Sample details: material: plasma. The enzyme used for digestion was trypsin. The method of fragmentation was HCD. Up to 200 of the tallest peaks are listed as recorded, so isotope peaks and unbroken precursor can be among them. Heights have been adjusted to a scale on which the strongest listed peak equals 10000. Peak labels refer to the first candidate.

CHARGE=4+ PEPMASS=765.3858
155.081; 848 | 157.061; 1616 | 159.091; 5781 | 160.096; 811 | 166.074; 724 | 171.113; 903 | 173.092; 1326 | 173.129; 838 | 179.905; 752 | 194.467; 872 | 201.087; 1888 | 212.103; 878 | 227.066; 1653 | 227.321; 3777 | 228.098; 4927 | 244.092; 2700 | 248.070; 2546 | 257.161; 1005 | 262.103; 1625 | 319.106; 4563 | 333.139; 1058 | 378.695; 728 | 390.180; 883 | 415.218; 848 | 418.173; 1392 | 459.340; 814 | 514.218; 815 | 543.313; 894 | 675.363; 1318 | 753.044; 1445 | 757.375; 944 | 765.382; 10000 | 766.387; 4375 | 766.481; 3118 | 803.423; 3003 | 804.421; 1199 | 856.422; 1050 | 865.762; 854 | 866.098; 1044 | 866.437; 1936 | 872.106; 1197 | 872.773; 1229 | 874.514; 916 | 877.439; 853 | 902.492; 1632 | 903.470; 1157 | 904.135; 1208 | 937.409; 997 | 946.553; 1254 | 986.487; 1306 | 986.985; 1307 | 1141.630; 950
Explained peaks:
262.10,y2 +EN
333.14,y3 +A
675.36,y6 +KTI
803.42,y7 +Q
902.49,y8 +V
866.44,y15++
248.07,b2 +SC[+57.0215]
319.11,b3 +A
418.17,b4 +V
937.41,b9
244.09,y2-H2O
757.38,y13-H2O++
390.18,a4
765.38,p++++
171.11,internal AV
173.09,internal AE-CO
201.09,internal AE
257.16,internal QK
415.22,internal TIAE
159.09,imm. W
160.10,imm. W M+1
804.42,y7 M+1
Candidates, best first:
  SC[+57.0215]AVAEYGVYVKVTSIQDWVQKTIAEN: high
Formula: C136H212N34O44S | Mass error: +0.8 ppm | Intensity explained: 53% | Cleavages seen: 10 of 26 | Residues the ladder does not order: S1-C2, A5-V9, Y10-K12, V13-W19, K22-I24, E26-N27